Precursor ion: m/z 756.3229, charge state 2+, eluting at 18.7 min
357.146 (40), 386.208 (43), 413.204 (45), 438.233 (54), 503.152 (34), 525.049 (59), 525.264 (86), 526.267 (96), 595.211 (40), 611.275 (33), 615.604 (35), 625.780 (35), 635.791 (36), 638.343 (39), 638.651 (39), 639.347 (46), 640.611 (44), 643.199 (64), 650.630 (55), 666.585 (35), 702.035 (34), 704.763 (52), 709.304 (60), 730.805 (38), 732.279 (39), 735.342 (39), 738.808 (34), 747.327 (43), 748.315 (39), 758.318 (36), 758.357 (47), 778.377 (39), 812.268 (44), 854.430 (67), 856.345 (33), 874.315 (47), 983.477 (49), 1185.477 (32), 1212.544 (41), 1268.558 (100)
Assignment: NEGDNENTISQYK (0.90)
Modified residues: none
Formula: C61H94N18O27
Explained intensity: 22%
Protein: Small ribosomal subunit protein mS35 (MRPS35, Q2YDF6)
Residues: 303-315
Order taken from the database: N1-E2, G3-T8, Q11-K13
Ions assigned:
438.233 → y3
525.264 → y4
625.780 → y11-H2O^2+
638.343 → y5
747.327 → precursor-H2O^2+
874.315 → b8
1268.558 → y11

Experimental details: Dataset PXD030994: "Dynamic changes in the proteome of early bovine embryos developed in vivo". The sample is from Bos taurus. The study follows proteome changes across preimplantation development of bovine embryos produced in vivo in superovulated, inseminated donor cows. Pools of embryos at successive stages (8-12 cell, morula, compact morula, blastocyst in these runs) were compared by label-free spectral counting, with pairwise comparisons between consecutive stages. The sample was digested using trypsin. Mass spectrometer used: timsTOF Pro.